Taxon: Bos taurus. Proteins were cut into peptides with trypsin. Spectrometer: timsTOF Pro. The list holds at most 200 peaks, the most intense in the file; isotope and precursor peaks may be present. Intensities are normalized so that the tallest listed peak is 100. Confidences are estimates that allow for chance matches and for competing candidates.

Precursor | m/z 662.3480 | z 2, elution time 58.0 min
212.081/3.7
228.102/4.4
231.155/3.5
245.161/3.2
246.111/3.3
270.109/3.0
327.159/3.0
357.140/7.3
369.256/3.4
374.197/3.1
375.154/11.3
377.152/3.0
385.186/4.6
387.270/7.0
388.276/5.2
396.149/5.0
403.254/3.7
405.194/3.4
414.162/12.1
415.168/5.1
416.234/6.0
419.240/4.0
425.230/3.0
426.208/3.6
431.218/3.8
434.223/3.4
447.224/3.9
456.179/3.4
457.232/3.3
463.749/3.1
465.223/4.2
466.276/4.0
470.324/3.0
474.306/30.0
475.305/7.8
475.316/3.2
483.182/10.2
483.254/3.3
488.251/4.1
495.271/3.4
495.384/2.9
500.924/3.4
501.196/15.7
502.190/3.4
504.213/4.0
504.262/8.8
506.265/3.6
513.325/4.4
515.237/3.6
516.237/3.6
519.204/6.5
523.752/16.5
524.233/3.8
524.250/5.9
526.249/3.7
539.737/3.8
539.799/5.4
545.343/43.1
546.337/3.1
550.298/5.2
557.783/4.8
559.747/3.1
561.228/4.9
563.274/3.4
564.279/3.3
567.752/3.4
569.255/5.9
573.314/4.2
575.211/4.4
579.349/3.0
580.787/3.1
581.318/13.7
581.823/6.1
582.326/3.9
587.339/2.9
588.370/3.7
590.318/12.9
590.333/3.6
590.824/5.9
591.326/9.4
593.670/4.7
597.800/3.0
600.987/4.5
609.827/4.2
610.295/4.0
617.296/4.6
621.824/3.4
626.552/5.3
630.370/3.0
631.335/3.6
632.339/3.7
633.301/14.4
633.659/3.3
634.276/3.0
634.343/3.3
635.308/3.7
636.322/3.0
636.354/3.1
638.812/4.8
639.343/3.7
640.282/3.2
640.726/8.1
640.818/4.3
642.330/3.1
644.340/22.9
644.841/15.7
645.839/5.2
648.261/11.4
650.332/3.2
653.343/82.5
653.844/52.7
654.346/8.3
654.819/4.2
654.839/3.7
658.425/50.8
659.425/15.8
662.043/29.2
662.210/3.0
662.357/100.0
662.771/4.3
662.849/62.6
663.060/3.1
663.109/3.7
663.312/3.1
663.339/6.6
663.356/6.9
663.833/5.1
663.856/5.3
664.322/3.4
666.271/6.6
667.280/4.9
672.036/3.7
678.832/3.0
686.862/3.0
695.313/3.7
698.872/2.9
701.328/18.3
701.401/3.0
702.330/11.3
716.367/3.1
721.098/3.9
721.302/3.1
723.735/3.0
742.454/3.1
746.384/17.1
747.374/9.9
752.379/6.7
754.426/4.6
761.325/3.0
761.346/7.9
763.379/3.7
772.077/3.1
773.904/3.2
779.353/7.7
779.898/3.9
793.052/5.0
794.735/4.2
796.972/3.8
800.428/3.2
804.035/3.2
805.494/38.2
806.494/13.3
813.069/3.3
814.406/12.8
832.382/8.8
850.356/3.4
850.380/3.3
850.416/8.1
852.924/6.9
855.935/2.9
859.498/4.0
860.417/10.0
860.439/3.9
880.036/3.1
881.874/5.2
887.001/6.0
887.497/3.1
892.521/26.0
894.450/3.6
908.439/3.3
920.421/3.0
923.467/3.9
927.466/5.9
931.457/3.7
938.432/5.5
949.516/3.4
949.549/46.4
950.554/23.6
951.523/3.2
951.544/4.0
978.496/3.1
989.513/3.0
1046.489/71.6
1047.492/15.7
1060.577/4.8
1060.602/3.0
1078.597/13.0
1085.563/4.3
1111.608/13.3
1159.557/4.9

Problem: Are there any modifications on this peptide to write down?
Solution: None.

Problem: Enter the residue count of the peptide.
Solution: Residues: 13.

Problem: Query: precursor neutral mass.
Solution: 1322.681 Da. Working: subtract the proton mass 1.00728 from the m/z, then multiply by 2.

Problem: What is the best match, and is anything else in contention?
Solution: SGTEGSFLASLVR (confidence 99%)

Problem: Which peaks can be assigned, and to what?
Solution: y3 387.270 | y4 474.306 | y5 545.343 | y6 658.425 | y7 805.494 | y7^2 403.254 | y8 892.521 | y9 949.549 | y10 1078.597 | y10^2 539.799 | y11^2 590.318 | b3 246.111 | b4 375.154 | b6 519.204 | b7 666.271 | b8 779.353 | b9 850.380 | y9-H2O^2 466.276 | y10-H2O 1060.577 | y11-H2O^2 581.318 | y12-H2O^2 609.827 | b3-H2O 228.102 | b4-H2O 357.140 | b5-H2O 414.162 | b6-H2O 501.196 | b7-H2O 648.261 | b8-H2O 761.346 | b9-H2O 832.382 | precursor-H2O^2 653.343 | b5-H2O M+1 415.168 | y4 M+1 475.305 | y11-H2O^2 M+1 581.823 | y11-H2O^2 M+2 582.326 | y11^2 M+1 590.824 | precursor-H2O^2 M+1 653.844 | precursor-H2O^2 M+2 654.346 | y6 M+1 659.425 | b7 M+1 667.280 | y7 M+1 806.494 | y9 M+1 950.554